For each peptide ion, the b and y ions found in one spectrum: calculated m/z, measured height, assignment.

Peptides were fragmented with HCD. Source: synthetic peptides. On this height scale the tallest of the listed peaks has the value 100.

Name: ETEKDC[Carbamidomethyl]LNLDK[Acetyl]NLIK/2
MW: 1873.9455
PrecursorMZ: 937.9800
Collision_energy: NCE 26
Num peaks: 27
147.1128 30 y1
231.0975 4 b2
260.1969 33 y2
373.2809 10 y3
487.3239 29 y4
603.2620 23 b5
657.4294 64 y5
694.8218 7 b11^2
751.8432 36 b12^2
758.4136 94 y12^2
763.2927 21 b6
772.4564 49 y6
808.3853 66 b13^2
822.9349 73 y13^2
864.9273 21 b14^2
873.4587 47 y14^2
876.3768 19 b7
885.5404 36 y7
999.5833 87 y8
1103.5038 17 b9
1112.6674 40 y9
1218.5306 43 b10
1272.6980 62 y10
1387.7250 100 y11
1502.6792 7 b12
1615.7632 8 b13
1728.8473 10 b14

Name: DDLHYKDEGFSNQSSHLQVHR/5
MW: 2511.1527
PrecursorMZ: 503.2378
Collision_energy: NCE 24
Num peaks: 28
175.1190 4 y1
231.0612 4 b2
312.1779 5 y2
321.8421 3 y8^3
326.6981 3 y5^2
364.5284 4 y9^3
395.2275 13 y6^2
402.5427 3 y10^3
411.2463 5 y3
438.7436 30 y7^2
444.1983 3 b7^2
474.5371 9 b12^3
481.2041 5 b4
482.2596 100 y8^2
508.7196 4 b8^2
517.2233 3 b13^3
537.2303 4 b9^2
539.3049 4 y4
546.2889 19 y9^2
603.3104 9 y10^2
610.7646 19 b10^2
644.2675 3 b5
646.8264 4 y11^2
652.3889 5 y5
654.2806 17 b11^2
701.3118 1 b18^3
711.3021 17 b12^2
775.3313 3 b13^2

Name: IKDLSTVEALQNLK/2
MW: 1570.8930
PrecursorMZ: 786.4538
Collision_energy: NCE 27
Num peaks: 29
147.1128 10 y1
242.1863 38 b2
260.1969 8 y2
357.2133 43 b3
374.2398 17 y3
470.2973 23 b4
502.2984 19 y4
557.3293 15 b5
599.8375 2 b11^2
615.3824 17 y5
656.8590 5 b12^2
658.3770 11 b6
686.4196 30 y6
713.4010 4 b13^2
729.9117 70 y13^2
757.4454 31 b7
815.4622 61 y7
886.4880 12 b8
914.5306 36 y8
957.5251 11 b9
1015.5782 50 y9
1070.6093 11 b10
1102.6102 82 y10
1198.6677 8 b11
1215.6943 29 y11
1312.7107 10 b12
1330.7213 100 y12
1425.7948 5 b13
1458.8163 2 y13

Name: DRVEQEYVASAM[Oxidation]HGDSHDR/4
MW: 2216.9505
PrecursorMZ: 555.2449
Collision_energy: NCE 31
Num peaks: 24
175.1190 16 y1
272.1353 3 b2
290.1459 2 y2
314.6561 2 b5^2
371.2037 5 b3
379.1774 7 b6^2
400.5001 3 y11^3
412.1757 14 y7^2
460.7090 4 b7^2
485.6934 7 y8^2
500.2463 22 b4
514.2368 17 y4
521.2120 12 y9^2
564.7280 43 y10^2
600.2465 100 y11^2
628.3049 30 b5
649.7808 45 y12^2
686.2852 28 y6
731.3124 16 y13^2
757.3475 96 b6
823.3442 17 y7
920.4108 47 b7
970.3796 2 y8
1019.4792 2 b8

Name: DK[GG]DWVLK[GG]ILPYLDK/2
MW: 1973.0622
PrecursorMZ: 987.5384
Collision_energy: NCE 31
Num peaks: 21
147.1128 4 y1
262.1397 12 y2
358.1721 13 b2
375.2238 17 y3
473.1991 22 b3
557.2880 4 b7^2
635.3399 100 y5
659.2784 11 b4
748.4240 41 y6
758.3468 17 b5
861.5081 21 y7
871.4308 11 b6
930.0249 7 y13^2
1103.6459 23 y8
1113.5687 13 b7
1216.7300 34 y9
1226.6528 15 b8
1315.7983 17 y10
1339.7368 18 b9
1501.8777 10 y11
1616.9047 7 y12

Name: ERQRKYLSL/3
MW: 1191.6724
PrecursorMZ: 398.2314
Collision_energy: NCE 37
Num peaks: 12
132.1019 100 y1
219.1339 33 y2
285.6590 31 b4^2
286.1510 17 b2
349.7065 68 b5^2
414.2096 19 b3
431.2381 57 b6^2
487.7802 12 b7^2
531.2961 15 b8^2
570.3107 38 b4
698.4056 7 b5
861.4689 5 b6

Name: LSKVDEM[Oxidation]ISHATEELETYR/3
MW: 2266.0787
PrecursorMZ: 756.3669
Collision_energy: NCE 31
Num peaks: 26
175.1190 27 y1
201.1234 22 b2
329.2183 16 b3
428.2867 31 b4
439.2299 21 y3
543.3137 7 b5
568.2725 20 y4
578.7870 13 b10^2
614.3055 17 b11^2
624.7964 29 y10^2
668.3124 33 y11^2
681.3566 24 y5
724.8544 9 y12^2
729.3506 9 b13^2
810.3992 29 y6
819.3917 6 b7
862.8934 16 y14^2
920.4069 71 y15^2
939.4418 25 y7
969.9411 61 y16^2
1033.9886 20 y17^2
1040.4895 100 y8
1077.5046 9 y18^2
1111.5266 64 y9
1248.5854 30 y10
1335.6176 30 y11

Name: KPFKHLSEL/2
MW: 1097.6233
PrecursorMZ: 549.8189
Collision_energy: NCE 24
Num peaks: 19
132.1019 2 y1
226.1550 12 b2
261.1445 7 y2
348.1765 9 y3
373.2234 5 b3
376.2343 5 b6^2
419.7503 10 b7^2
461.2606 6 y4
484.2716 100 b8^2
485.7715 46 y8^2
501.3184 10 b4
598.3195 19 y5
638.3773 5 b5
726.4145 6 y6
751.4614 21 b6
838.4934 14 b7
873.4828 20 y7
967.5359 3 b8
970.5356 75 y8

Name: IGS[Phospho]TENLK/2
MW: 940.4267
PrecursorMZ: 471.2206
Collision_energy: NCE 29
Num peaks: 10
147.1128 96 y1
171.1128 88 b2
260.1969 31 y2
338.1112 15 b3
374.2398 62 y3
503.2824 51 y4
604.3301 67 y5
682.2444 10 b6
771.3284 48 y6
828.3499 100 y7

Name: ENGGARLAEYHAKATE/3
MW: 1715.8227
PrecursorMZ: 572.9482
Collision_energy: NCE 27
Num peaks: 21
148.0604 55 y1
244.0928 16 b2
249.1081 26 y2
328.6718 40 y6^2
410.2034 39 y7^2
448.2402 21 y4
519.2773 52 y5
599.7836 14 b11^2
635.3022 8 b12^2
656.3362 38 y6
680.3544 16 y12^2
699.3497 13 b13^2
708.8651 14 y13^2
734.8682 24 b14^2
737.3759 100 y14^2
769.3951 11 b8
785.3920 26 b15^2
794.3973 36 y15^2
819.3995 9 y7
898.4377 31 b9
1061.5011 12 b10

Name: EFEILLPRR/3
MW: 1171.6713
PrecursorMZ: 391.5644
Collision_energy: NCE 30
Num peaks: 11
175.1190 16 y1
214.6400 10 y3^2
271.1821 18 y4^2
277.1183 3 b2
327.7241 100 y5^2
384.2661 40 y6^2
428.2728 15 y3
448.7874 49 y7^2
522.3217 6 y8^2
541.3569 4 y4
654.4410 5 y5

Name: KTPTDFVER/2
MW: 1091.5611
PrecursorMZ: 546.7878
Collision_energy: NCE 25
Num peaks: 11
175.1190 3 y1
230.1499 26 b2
432.2165 45 y7^2
482.7404 18 y8^2
543.2773 3 b5
550.2984 8 y4
665.3253 3 y5
766.3730 4 y6
863.4258 100 y7
918.4567 2 b8
964.4734 20 y8

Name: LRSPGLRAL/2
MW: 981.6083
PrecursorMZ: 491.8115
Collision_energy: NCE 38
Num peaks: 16
132.1019 10 y1
203.1390 6 y2
270.1924 14 b2
312.6950 1 b6^2
313.7029 8 y6^2
357.2245 8 b3
359.2401 2 y3
390.7456 18 b7^2
426.2641 4 b8^2
435.2694 100 y8^2
472.3242 2 y4
511.2987 21 b5
529.3456 8 y5
624.3828 16 b6
626.3984 39 y6
713.4304 51 y7

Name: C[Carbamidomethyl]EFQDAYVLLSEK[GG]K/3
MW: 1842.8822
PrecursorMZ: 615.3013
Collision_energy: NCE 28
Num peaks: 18
147.1128 8 y1
290.0805 15 b2
359.7083 8 y5^2
389.2507 15 y2
416.2504 4 y6^2
437.1489 5 b3
465.7846 4 y7^2
518.2933 16 y3
605.3253 100 y4
680.2344 11 b5
718.4094 100 y5
751.2715 42 b6
831.4935 69 y6
914.3349 67 b7
930.5618 12 y7
1013.4033 49 b8
1093.6252 7 y8
1126.4874 12 b9